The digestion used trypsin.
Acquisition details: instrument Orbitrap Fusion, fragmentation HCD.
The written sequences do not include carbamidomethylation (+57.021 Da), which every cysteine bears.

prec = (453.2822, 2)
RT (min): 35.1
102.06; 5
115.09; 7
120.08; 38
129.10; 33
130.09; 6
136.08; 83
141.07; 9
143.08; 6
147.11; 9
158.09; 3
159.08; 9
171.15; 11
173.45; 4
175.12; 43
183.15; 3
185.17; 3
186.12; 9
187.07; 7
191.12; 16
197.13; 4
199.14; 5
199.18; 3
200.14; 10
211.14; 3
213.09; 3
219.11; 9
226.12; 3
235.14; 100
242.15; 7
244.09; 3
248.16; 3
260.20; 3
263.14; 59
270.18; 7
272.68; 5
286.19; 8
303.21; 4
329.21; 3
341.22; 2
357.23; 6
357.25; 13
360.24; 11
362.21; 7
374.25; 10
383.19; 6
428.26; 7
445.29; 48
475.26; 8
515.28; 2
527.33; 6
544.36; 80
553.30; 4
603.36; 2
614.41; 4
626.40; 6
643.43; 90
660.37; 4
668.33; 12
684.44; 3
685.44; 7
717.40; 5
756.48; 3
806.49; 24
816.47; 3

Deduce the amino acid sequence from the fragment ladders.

Precursor neutral mass is 904.550 Da (m/z 453.2822, charge state 2+).

y series (read from the C-terminus; start 19.018, water plus a proton):
y1 175.12: +156.10 = R
y2 303.21: +128.09 = K
y3 374.25: +71.04 = A
y4 445.29: +71.04 = A
y5 544.36: +99.07 = V
y6 643.43: +99.07 = V
y7 806.49: +163.06 = Y
MH+ - last y ion: 99.07 = V

For the b series, read from the N-terminus and start from a proton (1.007):
b2 263.14: +262.13 = a gap that may be V + Y (this step gives no order)
b3 362.21: +99.07 = V
b(n) 603.36: +241.15 = a gap that may be L/I + Q (this step gives no order)
Between the last b ion and the whole peptide (MH+ - H2O): 284.19 = a gap that may be K + R (this step gives no order)

The matching peptide is VYVVAAKR; 904.549 Da is its calculated mass.

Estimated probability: 0.99
Annotation:
115.09  internal-AA-CO
136.08  immonium Y
143.08  internal-AA
158.09  y1-NH3
171.15  internal-VV-CO
175.12  y1
199.14  internal-VV
200.14  internal-AK
235.14  a2
242.15  internal-VAA
263.14  b2
270.18  internal-VVA
272.68  y5^2+
286.19  y2-NH3
303.21  y2
341.22  internal-VVAA
357.23  y3-NH3
362.21  b3
374.25  y3
428.26  y4-NH3
445.29  y4
527.33  y5-NH3
544.36  y5
603.36  b6
626.40  y6-NH3
643.43  y6
806.49  y7